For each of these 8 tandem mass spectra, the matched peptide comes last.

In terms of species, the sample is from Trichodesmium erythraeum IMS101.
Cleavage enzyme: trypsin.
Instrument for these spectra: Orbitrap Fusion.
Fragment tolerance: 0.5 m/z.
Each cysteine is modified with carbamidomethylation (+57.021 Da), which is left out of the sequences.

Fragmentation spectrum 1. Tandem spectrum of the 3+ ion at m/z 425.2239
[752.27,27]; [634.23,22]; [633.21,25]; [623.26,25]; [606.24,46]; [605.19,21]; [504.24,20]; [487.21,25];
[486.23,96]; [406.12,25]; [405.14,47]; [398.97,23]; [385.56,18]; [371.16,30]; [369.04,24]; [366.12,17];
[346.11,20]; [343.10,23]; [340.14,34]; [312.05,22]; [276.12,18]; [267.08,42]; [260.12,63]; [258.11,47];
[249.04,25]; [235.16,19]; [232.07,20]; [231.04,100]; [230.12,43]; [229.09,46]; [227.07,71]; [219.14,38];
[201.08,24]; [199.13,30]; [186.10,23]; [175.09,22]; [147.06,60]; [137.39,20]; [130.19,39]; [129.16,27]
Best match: QFFVEHPEIK
Confidence in the match: near certain, 99%
Other contenders: none
Chemical formula: C61H88N14O16
Matched peaks:
  147.06 y1
  260.12 y2
  276.12 b2
  312.05 y5^2+
  405.14 b3-H2O
  486.23 y4
  487.21 y4 isotope
  504.24 b4-H2O
  623.26 y5
  633.21 b5-H2O
  752.27 y6

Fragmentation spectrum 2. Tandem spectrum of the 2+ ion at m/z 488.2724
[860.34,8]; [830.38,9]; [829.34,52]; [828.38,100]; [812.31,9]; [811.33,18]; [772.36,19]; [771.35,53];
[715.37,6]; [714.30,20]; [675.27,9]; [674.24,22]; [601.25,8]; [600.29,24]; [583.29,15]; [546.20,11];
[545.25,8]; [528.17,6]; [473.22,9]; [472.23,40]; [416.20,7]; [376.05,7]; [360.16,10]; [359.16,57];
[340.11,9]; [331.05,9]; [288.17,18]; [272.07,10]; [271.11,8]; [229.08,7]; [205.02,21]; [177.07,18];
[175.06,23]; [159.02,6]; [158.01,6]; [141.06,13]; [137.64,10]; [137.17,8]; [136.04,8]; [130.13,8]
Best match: FGGNQIALR
Confidence in the match: near certain, 99%
Other contenders: none
Chemical formula: C43H70N14O12
Matched peaks:
  158.01 y1-NH3
  175.06 y1
  177.07 a2
  205.02 b2
  271.11 y2-NH3
  288.17 y2
  359.16 y3
  360.16 y3 isotope
  376.05 b4
  472.23 y4
  473.22 y4 isotope
  583.29 y5-NH3
  600.29 y5
  601.25 y5 isotope
  714.30 y6
  715.37 y6 isotope
  771.35 y7
  772.36 y7 isotope
  811.33 y8-NH3
  812.31 y8-NH3 isotope
  828.38 y8
  829.34 y8 isotope

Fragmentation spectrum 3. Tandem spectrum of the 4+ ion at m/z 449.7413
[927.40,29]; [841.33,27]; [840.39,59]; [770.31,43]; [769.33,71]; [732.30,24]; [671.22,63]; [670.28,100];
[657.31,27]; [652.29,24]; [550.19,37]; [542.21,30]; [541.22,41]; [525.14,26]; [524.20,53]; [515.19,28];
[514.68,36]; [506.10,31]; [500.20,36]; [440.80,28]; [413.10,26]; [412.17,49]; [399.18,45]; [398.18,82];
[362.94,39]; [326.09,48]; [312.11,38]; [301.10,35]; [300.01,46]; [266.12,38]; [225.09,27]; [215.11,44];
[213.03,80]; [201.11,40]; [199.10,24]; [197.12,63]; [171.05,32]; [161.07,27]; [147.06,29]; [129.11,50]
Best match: EISPDLLTSAVEEHKK
Confidence in the match: near certain, 99%
Other contenders: none
Chemical formula: C78H130N20O28
Matched peaks:
  147.06 y1
  215.11 a2
  225.09 b2-H2O
  312.11 b3-H2O
  412.17 y3
  515.19 y9^2+
  524.20 b5-H2O or y4-NH3
  541.22 y4
  652.29 y5-H2O
  670.28 y5
  769.33 y6
  770.31 y6 isotope
  840.39 y7
  841.33 y7 isotope
  927.40 y8

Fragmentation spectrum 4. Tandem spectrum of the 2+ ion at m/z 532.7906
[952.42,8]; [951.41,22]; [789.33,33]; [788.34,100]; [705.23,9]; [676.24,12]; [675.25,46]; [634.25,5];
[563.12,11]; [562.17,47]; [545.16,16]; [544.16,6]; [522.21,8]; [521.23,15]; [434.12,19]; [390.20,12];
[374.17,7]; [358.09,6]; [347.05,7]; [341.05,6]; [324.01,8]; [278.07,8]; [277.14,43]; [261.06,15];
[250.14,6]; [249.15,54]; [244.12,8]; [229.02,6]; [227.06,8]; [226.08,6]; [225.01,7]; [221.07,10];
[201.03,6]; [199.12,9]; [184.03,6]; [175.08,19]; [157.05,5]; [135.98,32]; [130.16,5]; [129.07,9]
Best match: IYLIQSGDR
Confidence in the match: near certain, 99%
Other contenders: none
Chemical formula: C47H77N13O15
Matched peaks:
  135.98 imm(Y)
  157.05 y1-H2O
  175.08 y1
  249.15 a2
  277.14 b2
  347.05 y3
  390.20 b3
  434.12 y4
  544.16 y5-H2O
  545.16 y5-NH3
  562.17 y5
  563.12 y5 isotope
  675.25 y6
  676.24 y6 isotope
  788.34 y7
  789.33 y7 isotope
  951.41 y8
  952.42 y8 isotope

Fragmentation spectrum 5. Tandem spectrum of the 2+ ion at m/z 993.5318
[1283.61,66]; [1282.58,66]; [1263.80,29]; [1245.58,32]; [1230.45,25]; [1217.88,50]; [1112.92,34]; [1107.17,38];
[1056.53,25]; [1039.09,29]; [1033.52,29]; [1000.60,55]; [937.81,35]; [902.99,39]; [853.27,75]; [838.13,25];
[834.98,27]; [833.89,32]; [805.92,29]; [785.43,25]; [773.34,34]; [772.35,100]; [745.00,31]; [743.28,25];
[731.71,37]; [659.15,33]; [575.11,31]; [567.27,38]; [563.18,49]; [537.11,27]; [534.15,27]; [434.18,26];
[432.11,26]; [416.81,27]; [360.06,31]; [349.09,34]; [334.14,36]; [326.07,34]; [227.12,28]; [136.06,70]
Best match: GAYGLLEPEVNAPLLQSSK
Confidence in the match: very likely, 90%
Other contenders: none
Chemical formula: C89H144N22O29
Matched peaks:
  136.06 imm(Y)
  349.09 b4
  432.11 y4-NH3
  434.18 a5
  575.11 b6
  772.35 y7
  773.34 y7 isotope
  1056.53 y10
  1282.58 y12

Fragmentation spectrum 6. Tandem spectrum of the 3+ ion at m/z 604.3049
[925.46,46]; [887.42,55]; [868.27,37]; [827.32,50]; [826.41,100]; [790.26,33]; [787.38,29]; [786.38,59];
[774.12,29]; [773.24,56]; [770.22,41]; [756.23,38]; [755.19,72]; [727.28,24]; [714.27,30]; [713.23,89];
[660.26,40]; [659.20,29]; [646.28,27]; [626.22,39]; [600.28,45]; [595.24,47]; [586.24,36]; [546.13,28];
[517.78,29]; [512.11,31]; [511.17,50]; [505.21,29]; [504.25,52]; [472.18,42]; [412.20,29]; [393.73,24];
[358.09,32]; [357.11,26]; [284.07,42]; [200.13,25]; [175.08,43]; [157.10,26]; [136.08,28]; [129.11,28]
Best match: QVM(ox)GPEDIVISDVGAHK
Confidence in the match: near certain, 99%
Other contenders: none
Chemical formula: C77H127N21O27S
Matched peaks:
  129.11 y1-H2O
  200.13 a2
  284.07 y2
  357.11 b3-H2O or y7^2+
  358.09 b3-NH3
  412.20 y4
  511.17 y5
  626.22 y6
  713.23 y7
  714.27 y7 isotope
  755.19 b7-H2O or b15-H2O^2+
  773.24 b7
  774.12 b7 isotope
  826.41 y8
  827.32 y8 isotope
  925.46 y9

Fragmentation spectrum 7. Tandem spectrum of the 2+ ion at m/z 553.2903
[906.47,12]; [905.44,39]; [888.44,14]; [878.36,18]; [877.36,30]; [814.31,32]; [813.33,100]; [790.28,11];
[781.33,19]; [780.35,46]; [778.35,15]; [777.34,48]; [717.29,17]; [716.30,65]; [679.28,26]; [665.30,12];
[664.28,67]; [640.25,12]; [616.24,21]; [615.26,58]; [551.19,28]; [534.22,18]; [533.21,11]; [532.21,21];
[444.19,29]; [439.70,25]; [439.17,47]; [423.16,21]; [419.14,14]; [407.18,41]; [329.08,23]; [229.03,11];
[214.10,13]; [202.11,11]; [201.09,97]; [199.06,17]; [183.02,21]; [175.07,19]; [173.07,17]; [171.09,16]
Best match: EVPTM(ox)LLMR
Confidence in the match: near certain, 98%
Other contenders: none
Chemical formula: C47H84N12O14S2
Matched peaks:
  175.07 y1
  201.09 a2
  229.03 b2
  419.14 y3
  439.17 y7^2+
  532.21 y4
  679.28 y5
  780.35 y6
  781.33 y6 isotope
  877.36 y7
  878.36 y7 isotope

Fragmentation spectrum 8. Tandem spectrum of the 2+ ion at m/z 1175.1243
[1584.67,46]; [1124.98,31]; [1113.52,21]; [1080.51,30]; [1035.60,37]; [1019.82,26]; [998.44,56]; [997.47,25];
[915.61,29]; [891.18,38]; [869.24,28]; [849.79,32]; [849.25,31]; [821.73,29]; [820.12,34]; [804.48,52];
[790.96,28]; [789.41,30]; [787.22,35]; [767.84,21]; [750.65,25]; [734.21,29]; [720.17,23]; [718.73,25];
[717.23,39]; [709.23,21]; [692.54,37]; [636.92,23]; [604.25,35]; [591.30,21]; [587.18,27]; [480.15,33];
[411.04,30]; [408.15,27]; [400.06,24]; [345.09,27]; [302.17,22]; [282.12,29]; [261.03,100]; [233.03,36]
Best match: FLFLDEPFAGVDPIAISEIQK
Confidence in the match: very likely, 90%
Other contenders: none
Chemical formula: C112H169N23O32
Matched peaks:
  233.03 a2
  261.03 b2
  408.15 b3
  587.18 y5-NH3
  604.25 y5
  717.23 y6
  998.44 y9
  1080.51 b9
  1113.52 y10
  1584.67 y15